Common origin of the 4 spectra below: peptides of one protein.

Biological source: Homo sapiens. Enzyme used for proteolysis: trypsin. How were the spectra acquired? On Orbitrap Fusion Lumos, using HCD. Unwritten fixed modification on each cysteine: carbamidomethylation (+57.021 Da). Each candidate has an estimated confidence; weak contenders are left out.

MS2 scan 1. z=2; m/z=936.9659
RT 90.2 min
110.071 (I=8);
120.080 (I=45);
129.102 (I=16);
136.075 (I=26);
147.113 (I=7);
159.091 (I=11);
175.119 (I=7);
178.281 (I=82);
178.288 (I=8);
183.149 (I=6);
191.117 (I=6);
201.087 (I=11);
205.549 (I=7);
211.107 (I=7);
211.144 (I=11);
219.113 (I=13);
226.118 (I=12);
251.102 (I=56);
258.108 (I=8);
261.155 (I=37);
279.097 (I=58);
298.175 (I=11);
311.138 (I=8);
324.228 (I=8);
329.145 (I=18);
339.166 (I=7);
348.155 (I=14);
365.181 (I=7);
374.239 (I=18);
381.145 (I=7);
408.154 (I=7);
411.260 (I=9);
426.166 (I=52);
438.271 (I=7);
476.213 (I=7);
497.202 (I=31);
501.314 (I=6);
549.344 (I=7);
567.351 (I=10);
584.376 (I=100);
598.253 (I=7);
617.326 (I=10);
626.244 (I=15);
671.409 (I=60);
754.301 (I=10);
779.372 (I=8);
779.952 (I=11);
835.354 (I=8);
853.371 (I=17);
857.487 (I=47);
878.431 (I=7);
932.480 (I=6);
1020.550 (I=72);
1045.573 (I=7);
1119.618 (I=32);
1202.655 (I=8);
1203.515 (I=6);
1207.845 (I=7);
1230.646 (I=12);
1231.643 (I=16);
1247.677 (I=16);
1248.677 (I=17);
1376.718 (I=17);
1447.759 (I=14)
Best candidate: DYFAEQVYWSPLLNK
Confidence: almost certain
Peak labels: imm. F (120.080), y1-H2O (129.102), imm. Y (136.075), y1 (147.113), imm. W (159.091), internal PL-CO (183.149), internal FA-CO (191.117), internal AE (201.087), internal PL (211.144), internal FA (219.113), a2 (251.102), internal EQ (258.108), y2 (261.155), b2 (279.097), internal SPL (298.175), internal YF (311.138), internal PLL (324.228), internal AEQ (329.145), internal FAE (348.155), y3 (374.239), b3-H2O (408.154), internal SPLL (411.260), b3 (426.166), internal PLLN (438.271), internal FAEQ (476.213), b4 (497.202), y5-NH3 (567.351), y5 (584.376), a5 (598.253), b5 (626.244), y6 (671.409), b6 (754.301), b7-H2O (835.354), b7 (853.371), y7 (857.487), y8 (1020.550), y9 (1119.618), y10-NH3 (1230.646), y10-NH3 iso1 (1231.643), y10 (1247.677), y10 iso1 (1248.677), y11 (1376.718), y12 (1447.759)

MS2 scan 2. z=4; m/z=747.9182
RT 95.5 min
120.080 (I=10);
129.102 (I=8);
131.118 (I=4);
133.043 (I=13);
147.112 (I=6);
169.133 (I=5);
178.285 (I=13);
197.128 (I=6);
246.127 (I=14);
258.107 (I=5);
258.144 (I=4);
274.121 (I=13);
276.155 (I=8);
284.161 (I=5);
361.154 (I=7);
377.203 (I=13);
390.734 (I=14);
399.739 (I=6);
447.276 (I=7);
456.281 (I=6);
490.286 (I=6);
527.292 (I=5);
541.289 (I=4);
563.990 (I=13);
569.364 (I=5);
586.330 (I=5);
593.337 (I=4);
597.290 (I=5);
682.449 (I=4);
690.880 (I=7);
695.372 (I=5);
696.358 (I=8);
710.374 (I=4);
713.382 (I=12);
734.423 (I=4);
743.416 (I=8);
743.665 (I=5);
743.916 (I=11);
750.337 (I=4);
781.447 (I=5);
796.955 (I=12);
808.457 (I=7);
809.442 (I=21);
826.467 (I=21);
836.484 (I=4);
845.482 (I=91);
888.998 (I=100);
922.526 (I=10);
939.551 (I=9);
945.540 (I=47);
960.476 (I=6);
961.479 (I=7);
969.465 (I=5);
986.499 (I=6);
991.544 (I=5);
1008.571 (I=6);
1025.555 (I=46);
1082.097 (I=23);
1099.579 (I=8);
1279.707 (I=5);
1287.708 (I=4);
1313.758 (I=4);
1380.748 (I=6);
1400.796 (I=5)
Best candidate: QELKDVILCISPVITFREPFLLTEK
Confidence: almost certain
Peak labels: imm. F (120.080), y1-H2O (129.102), imm. C(cam) (133.043), y1 (147.112), internal PV-CO (169.133), internal PV (197.128), internal LC-CO (246.127), b2 (258.107), y2-H2O (258.144), internal LC (274.121), y2 (276.155), internal SPV (284.161), internal CIS (361.154), y3 (377.203), internal LKDV (456.281), y4 (490.286), b9-H2O++ (541.289), y14+++ (563.990), b5-NH3 (597.290), y11++ (690.880), b6-H2O (695.372), b6-NH3 (696.358), b6 (713.382), precursor-H2O++++ (743.416), precursor-NH3++++ (743.665), precursor-NH3++++ iso1 (743.916), y13++ (796.955), b7-H2O (808.457), b7-NH3 (809.442), b7 (826.467), y14-H2O++ (836.484), y14++ (845.482), y15++ (888.998), b8-NH3 (922.526), b8 (939.551), y16++ (945.540), y17++ (1025.555), y18++ (1082.097), b9 (1099.579), y10 (1279.707), y11 (1380.748)

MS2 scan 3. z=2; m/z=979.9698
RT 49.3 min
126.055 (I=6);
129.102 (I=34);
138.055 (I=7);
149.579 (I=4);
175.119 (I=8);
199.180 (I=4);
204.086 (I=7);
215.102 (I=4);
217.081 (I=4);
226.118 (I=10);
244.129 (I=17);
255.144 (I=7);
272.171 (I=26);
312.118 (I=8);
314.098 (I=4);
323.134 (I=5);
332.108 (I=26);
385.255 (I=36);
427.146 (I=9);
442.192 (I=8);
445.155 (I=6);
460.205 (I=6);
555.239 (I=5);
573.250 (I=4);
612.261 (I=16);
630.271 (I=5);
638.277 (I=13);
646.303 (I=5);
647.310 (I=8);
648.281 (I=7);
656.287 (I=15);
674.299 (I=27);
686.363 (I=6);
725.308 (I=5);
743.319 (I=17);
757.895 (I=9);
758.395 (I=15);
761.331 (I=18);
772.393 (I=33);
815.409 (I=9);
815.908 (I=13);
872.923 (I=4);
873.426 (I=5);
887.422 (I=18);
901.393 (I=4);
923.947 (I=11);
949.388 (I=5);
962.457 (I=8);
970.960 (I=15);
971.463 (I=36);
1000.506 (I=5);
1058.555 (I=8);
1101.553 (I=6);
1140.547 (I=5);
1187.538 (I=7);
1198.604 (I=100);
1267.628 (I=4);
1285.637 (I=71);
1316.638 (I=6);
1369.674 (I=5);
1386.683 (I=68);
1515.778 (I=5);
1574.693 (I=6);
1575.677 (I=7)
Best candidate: (+42.01)-ATDDKTSPTLDSANDLPR
Confidence: almost certain
Peak labels: y1 (175.119), b2 (215.102), internal TD (217.081), internal DK (244.129), y2-NH3 (255.144), y2 (272.171), b3-H2O (312.118), internal TDD-H2O (314.098), internal TDD (332.108), y3 (385.255), b4-H2O (427.146), b4 (445.155), internal TDDK (460.205), b5-H2O (555.239), b5 (573.250), a6 (646.303), b6-H2O (656.287), b6 (674.299), b7-H2O (743.319), y14++ (757.895), y14++ iso1 (758.395), b7 (761.331), y7 (772.393), y15++ (815.409), y15++ iso1 (815.908), y16++ (872.923), y16++ iso1 (873.426), y8 (887.422), precursor-H2O++ (970.960), precursor-NH3++ (971.463), y9 (1000.506), y10 (1101.553), b11 (1187.538), y11 (1198.604), y12-H2O (1267.628), y12 (1285.637), y13 (1386.683), b15 (1574.693)

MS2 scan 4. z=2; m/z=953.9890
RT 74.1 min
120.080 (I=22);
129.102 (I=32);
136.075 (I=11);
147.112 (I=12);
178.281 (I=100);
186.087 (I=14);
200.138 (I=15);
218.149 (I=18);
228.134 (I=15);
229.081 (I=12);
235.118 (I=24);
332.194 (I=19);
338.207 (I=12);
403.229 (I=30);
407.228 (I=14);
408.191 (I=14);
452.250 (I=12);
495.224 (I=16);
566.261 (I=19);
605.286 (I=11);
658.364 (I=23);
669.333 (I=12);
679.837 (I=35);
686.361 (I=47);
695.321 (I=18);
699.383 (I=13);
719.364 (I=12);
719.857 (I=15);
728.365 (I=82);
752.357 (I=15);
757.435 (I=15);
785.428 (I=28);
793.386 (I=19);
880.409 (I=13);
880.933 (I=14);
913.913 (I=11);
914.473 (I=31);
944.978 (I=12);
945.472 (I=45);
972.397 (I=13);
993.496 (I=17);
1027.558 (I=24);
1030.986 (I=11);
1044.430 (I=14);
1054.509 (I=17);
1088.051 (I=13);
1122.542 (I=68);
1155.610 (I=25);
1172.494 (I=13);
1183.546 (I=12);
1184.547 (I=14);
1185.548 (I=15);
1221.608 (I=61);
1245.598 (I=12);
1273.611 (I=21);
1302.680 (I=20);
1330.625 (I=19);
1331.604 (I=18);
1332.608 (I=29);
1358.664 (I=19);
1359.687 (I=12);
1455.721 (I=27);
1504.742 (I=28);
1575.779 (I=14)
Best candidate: (-17.03)-QLINPHVELQFSDANAK
Confidence: almost certain
Peak labels: imm. F (120.080), y1-H2O (129.102), y1 (147.112), internal AN (186.087), y2-H2O (200.138), y2 (218.149), internal IN (228.134), internal PH (235.118), y3 (332.194), b3 (338.207), y4 (403.229), b4 (452.250), y6 (605.286), a6 (658.364), b6-NH3 (669.333), y12++ (679.837), b6 (686.361), y13-H2O++ (719.364), y13-NH3++ (719.857), y13++ (728.365), y7 (752.357), a7 (757.435), b7 (785.428), y8 (880.409), b16++ (880.933), b8 (914.473), precursor-H2O++ (944.978), precursor-NH3++ (945.472), y9 (993.496), b9 (1027.558), y10 (1122.542), b10 (1155.610), y11 (1221.608), b11 (1302.680), y12 (1358.664), y13 (1455.721), b13 (1504.742), b14 (1575.779)

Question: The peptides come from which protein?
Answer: 1-phosphatidylinositol 3-phosphate 5-kinase (PIKFYVE, Q9Y2I7).